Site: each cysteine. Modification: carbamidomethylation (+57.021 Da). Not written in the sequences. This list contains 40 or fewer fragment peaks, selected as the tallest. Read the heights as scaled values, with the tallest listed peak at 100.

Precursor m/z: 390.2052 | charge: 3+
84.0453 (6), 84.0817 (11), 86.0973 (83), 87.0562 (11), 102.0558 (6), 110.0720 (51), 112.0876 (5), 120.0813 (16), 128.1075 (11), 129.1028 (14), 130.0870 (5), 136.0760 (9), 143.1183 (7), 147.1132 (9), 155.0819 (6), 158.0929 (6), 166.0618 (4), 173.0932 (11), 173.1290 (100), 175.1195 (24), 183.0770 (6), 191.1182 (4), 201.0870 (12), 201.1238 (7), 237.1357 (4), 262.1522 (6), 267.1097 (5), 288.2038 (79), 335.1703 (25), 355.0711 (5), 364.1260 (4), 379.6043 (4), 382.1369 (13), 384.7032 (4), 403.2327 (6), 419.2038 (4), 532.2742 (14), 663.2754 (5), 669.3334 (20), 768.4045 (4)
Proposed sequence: SIEAVHEDIR
P(correct): 99%
PTMs: none; Molecular formula: C49H81N15O18; Calculated monoisotopic mass: 1167.5884 Da; Mass error: +4.6 ppm; Cleavages seen: 7 of 9; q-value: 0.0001; Protein: Thymidylate kinase (DTYMK, P23919); Organism: Homo sapiens; Neutral mass: 1167.594 Da; Residues the ladder does not order: S1-I2, E3-A4
Peaks accounted for: {"imm. E-H2O": 84.0453, "imm. L/I": 86.0973, "imm. E": 102.0558, "imm. H": 110.0720, "imm. R-NH3": 112.0876, "y1-NH3": 158.0929, "int(EA-CO)": 173.0932, "a2": 173.1290, "y1": 175.1195, "int(EA-H2O)": 183.0770, "int(EA)": 201.0870, "b2": 201.1238, "int(VH)": 237.1357, "int(HE)": 267.1097, "y2": 288.2038, "y5++": 335.1703, "int(HED-H2O)": 364.1260, "int(HED)": 382.1369, "y6++": 384.7032, "y3": 403.2327, "y4": 532.2742, "y5": 669.3334, "y6": 768.4045}

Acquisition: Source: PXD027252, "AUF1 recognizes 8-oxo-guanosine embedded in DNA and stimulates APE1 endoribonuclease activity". Organism(s): Homo sapiens. Sample conditions: treatment: bait: dsDNA with 8-oxo-riboG. Proteolysis was carried out with trypsin. Instrument: Q Exactive, HCD.